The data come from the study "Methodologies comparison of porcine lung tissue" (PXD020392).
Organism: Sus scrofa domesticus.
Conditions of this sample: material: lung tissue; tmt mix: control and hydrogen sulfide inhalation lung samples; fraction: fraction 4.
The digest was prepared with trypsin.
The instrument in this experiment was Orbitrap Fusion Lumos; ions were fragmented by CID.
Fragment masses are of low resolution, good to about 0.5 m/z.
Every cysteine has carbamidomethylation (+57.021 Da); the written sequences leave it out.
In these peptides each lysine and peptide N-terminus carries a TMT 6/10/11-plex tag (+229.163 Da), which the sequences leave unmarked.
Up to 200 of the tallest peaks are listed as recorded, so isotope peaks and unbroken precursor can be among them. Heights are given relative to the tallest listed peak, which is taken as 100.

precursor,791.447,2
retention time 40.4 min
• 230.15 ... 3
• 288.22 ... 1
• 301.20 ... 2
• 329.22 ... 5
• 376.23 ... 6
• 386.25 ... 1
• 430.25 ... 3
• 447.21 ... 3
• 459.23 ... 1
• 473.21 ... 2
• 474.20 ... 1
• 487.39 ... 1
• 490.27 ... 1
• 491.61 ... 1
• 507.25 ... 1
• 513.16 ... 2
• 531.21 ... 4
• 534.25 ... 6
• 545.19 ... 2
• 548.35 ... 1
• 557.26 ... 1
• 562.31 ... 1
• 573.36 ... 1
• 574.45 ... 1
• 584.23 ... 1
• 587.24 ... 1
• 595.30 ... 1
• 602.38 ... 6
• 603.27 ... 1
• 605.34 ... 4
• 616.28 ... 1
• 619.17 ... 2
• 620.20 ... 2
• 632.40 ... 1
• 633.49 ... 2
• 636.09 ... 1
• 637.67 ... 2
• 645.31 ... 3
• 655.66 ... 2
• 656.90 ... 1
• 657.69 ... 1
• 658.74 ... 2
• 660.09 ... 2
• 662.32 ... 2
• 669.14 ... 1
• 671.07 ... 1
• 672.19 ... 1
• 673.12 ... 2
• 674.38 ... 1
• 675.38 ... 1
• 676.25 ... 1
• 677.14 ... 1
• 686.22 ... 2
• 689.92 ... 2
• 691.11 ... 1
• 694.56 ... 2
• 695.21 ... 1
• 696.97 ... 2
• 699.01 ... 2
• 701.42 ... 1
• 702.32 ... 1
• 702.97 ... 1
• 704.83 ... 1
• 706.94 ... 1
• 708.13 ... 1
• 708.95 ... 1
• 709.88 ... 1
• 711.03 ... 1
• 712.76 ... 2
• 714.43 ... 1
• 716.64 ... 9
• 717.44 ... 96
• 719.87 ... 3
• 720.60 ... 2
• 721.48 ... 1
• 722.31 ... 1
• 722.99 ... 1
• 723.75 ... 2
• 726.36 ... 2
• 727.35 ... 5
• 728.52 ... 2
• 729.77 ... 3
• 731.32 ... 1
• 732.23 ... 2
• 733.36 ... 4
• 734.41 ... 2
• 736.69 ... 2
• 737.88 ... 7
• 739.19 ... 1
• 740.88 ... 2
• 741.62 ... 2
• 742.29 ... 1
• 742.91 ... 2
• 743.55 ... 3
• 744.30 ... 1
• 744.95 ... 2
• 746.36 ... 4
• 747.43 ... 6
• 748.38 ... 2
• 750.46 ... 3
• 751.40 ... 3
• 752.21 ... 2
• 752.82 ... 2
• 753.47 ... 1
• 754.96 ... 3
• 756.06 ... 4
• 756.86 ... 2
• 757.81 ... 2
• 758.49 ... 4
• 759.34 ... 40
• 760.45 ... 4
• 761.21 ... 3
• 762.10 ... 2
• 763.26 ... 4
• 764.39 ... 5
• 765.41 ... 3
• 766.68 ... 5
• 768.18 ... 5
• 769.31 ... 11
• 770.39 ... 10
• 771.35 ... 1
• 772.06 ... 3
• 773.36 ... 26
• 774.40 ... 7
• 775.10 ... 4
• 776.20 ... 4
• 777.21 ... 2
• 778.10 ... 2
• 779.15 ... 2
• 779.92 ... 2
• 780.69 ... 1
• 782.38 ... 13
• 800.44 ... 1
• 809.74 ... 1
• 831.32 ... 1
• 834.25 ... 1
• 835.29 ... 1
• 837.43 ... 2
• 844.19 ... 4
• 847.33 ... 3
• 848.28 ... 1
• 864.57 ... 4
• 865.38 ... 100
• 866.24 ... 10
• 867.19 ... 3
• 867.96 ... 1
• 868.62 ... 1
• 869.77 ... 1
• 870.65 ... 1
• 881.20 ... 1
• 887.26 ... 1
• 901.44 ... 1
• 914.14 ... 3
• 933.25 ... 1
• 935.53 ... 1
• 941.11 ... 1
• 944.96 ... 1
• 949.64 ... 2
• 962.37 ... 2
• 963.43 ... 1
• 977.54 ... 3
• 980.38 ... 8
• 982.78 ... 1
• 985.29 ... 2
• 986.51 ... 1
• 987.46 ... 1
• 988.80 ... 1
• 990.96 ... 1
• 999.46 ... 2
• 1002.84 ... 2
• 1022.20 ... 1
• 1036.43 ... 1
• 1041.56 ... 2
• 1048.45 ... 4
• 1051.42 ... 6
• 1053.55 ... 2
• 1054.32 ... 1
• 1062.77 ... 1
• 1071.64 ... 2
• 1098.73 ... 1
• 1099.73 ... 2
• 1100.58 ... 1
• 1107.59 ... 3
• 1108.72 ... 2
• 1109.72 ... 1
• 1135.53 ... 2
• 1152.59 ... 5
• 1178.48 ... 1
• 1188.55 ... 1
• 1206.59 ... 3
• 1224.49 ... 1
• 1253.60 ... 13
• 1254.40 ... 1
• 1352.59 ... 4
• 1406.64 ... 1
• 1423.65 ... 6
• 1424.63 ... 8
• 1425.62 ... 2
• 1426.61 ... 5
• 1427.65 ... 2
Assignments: 301.20 a1, 329.22 b1, 376.23 y1, 447.21 y2, 513.16 b3-H2O, 531.21 b3, 534.25 y3, 602.38 b4, 603.27 b4 M+1, 605.34 y4, 717.44 b5, 750.46 y5-H2O, 782.38 p-H2O++, 847.33 y6-H2O, 848.28 y6-H2O M+1, 865.38 y6, 866.24 y6 M+1, 977.54 b7, 980.38 y7, 1048.45 b8, 1051.42 y8, 1152.59 y9, 1206.59 b10, 1253.60 y10, 1254.40 y10 M+1
Assignment: VTTADPYASAK, probability 99%
Calculated mass: 1580.8816 Da; Intensity explained: 42%